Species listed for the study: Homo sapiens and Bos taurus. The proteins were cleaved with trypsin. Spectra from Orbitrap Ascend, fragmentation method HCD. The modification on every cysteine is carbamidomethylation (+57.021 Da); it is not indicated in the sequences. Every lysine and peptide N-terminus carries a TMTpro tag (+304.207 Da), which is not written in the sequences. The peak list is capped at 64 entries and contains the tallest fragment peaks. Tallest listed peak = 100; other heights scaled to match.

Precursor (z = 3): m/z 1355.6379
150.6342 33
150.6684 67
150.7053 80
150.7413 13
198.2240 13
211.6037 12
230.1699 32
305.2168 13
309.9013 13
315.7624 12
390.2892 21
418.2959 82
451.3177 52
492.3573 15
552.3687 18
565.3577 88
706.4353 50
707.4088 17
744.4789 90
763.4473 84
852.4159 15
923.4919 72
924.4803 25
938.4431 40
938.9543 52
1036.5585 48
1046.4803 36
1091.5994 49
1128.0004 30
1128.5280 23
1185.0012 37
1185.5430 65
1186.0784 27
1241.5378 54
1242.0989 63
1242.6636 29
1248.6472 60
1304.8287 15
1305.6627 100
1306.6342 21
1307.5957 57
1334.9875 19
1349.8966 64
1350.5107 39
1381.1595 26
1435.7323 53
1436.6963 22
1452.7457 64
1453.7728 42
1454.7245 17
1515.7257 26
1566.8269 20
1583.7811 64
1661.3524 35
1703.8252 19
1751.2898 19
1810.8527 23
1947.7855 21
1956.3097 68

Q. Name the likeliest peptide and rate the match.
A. LFPNSLDQTDMHGDSEYNIMFGPDICGPGTK
Match probability: 0.99

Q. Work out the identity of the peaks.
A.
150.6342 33 ?
150.6684 67 ?
150.7053 80 ?
150.7413 13 ?
198.2240 13 ?
211.6037 12 ?
230.1699 32 ?
305.2168 13 ?
309.9013 13 ?
315.7624 12 ?
390.2892 21 ?
418.2959 82 b1
451.3177 52 y1
492.3573 15 ?
552.3687 18 y2
565.3577 88 b2
706.4353 50 y4
707.4088 17 ?
744.4789 90 ?
763.4473 84 y5
852.4159 15 b12++
923.4919 72 y6
924.4803 25 ?
938.4431 40 b14++
938.9543 52 ?
1036.5585 48 y7
1046.4803 36 b16++
1091.5994 49 b7
1128.0004 30 b17++
1128.5280 23 ?
1185.0012 37 ?
1185.5430 65 ?
1186.0784 27 ?
1241.5378 54 ?
1242.0989 63 ?
1242.6636 29 ?
1248.6472 60 y9
1304.8287 15 ?
1305.6627 100 y10
1306.6342 21 ?
1307.5957 57 ?
1334.9875 19 ?
1349.8966 64 ?
1350.5107 39 ?
1381.1595 26 ?
1435.7323 53 b10
1436.6963 22 ?
1452.7457 64 y11
1453.7728 42 ?
1454.7245 17 ?
1515.7257 26 ?
1566.8269 20 ?
1583.7811 64 y12
1661.3524 35 ?
1703.8252 19 b12
1751.2898 19 ?
1810.8527 23 ?
1947.7855 21 ?
1956.3097 68 ?

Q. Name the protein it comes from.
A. Calreticulin (CALR, P27797, Homo sapiens), residues 112 to 142.